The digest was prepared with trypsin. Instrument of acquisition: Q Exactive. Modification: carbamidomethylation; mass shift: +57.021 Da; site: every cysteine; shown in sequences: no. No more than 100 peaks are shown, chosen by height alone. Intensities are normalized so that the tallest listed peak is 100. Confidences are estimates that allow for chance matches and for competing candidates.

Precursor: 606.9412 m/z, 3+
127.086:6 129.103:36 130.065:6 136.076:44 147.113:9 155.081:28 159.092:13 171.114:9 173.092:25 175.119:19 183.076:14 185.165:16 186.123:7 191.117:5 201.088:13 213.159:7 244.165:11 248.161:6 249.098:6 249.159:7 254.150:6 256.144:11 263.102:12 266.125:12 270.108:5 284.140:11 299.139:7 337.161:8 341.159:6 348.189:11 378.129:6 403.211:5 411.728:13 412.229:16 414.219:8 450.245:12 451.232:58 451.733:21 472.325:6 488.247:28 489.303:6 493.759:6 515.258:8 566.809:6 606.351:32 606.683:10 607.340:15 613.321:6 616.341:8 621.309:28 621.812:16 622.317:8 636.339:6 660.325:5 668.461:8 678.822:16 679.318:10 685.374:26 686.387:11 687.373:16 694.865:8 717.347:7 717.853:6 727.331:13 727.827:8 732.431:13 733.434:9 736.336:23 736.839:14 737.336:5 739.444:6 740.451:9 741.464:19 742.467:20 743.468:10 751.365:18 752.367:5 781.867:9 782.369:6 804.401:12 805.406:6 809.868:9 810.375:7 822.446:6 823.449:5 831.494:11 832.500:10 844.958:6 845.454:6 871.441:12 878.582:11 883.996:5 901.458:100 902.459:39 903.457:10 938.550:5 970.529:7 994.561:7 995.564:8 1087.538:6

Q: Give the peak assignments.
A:
175.119 y1 +R
488.247 y4 +PSE
616.341 y5 +K
804.401 y7 +GM
901.458 y8 +P
451.232 y8^2+
1087.538 y9 +W
621.309 y11^2+ +GP
678.822 y12^2+ +D
736.336 y13^2+ +D
809.868 y14^2+ +F
201.088 b2 +EA
727.331 y13-18^2+
183.076 b2-18
173.092 a2
270.108 internal DGP
341.159 internal GPW
378.129 internal FDD
414.219 internal PGMK
159.092 imm W
451.733 y8^2+ isotope
621.812 y11^2+ isotope
622.317 y11^2+ 2nd isotope
679.318 y12^2+ isotope
727.827 y13-18^2+ isotope
736.839 y13^2+ isotope
737.336 y13^2+ 2nd isotope
805.406 y7 isotope
810.375 y14^2+ isotope
902.459 y8 isotope
903.457 y8 2nd isotope

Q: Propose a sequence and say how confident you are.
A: EAFDDGPWPGMKPSER 0.99
Likely also present: KGDAVTIHYVGTLLGSGK (3+, m/z 606.00): y1 147.113, b2 186.123, y4 348.189, b8 822.446, y9 831.494, y10 994.561